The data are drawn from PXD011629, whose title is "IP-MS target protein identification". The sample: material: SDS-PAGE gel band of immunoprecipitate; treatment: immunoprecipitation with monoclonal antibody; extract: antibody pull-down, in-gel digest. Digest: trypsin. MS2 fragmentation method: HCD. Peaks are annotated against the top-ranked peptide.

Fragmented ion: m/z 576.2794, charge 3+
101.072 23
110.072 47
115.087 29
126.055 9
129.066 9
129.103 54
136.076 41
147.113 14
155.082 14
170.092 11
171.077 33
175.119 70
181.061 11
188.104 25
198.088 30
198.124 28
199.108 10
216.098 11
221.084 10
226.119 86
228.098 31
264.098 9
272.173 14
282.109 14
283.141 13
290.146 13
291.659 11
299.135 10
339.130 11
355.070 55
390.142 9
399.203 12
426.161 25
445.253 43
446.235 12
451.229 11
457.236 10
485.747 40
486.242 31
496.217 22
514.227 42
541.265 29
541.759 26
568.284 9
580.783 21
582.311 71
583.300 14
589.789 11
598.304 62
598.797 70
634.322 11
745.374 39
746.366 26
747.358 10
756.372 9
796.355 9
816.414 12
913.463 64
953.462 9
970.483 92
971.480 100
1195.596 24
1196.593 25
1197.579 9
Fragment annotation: 971.48 [y9 M+1], 970.48 [y9], 226.12 [int(PQ)], 582.31 [y5], 175.12 [y1], 913.46 [y8], 598.30 [y11++], 110.07 [immonium H], 445.25 [y4], 514.23 [b6-H2O], 136.08 [immonium Y], 485.75 [y9++], 745.37 [y6], 198.09 [b2-H2O], 541.27 [y10-NH3++], 198.12 [int(PQ-CO)], 1196.59 [y11 M+1], 188.10 [a2], 1195.60 [y11], 101.07 [a1], 155.08 [int(GP)], 283.14 [int(PQG)], 816.41 [y7], 291.66 [y5++], 589.79 [y11-NH3++], 451.23 [int(PQGPA)], 216.10 [b2], 299.14 [b3-H2O], 457.24 [y8++], 796.36 [b9-H2O], 953.46 [y9-NH3], 756.37 [y15++]
Possible sequences:
  QSTGSAPQGPAYHGVNR | confident, 99%
Chemical formula: C72H111N25O25; Calculated monoisotopic mass: 1725.8183 Da; Precursor error: -1.1 ppm; Share of listed intensity explained: 63%; Protein's organism: Homo sapiens; Residues whose order the peaks leave open: Q1-S2, T3-A6, P7-Q8, G14-N16